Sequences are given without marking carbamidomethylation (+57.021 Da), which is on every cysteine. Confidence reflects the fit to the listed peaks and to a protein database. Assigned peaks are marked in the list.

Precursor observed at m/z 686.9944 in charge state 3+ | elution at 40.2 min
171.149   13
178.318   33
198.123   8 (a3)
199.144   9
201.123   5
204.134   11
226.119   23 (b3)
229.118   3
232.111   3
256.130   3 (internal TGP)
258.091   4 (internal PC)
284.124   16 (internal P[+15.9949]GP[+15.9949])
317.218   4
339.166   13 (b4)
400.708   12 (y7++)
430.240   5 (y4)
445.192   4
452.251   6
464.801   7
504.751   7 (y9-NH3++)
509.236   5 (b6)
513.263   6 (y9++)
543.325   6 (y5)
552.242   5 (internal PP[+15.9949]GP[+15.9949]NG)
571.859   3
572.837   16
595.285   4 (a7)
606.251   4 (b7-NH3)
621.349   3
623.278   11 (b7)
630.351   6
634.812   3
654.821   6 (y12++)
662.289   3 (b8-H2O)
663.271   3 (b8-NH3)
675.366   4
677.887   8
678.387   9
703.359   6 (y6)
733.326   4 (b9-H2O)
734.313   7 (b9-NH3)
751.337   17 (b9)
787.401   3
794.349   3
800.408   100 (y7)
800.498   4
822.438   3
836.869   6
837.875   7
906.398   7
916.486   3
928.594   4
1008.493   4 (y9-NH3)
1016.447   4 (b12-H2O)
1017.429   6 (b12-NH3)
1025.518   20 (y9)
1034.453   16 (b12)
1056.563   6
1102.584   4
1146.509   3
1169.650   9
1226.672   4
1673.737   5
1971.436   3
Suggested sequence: AGPP[+15.9949]GP[+15.9949]NGAPGEPQPCLTGPR (confidence 0.70)

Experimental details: Organism of origin: Homo sapiens. Recorded for this sample: method: Orbitrap Fusion Lumos, trypsin digest, EThcD. The peptides result from digestion with trypsin. Frag. method: HCD.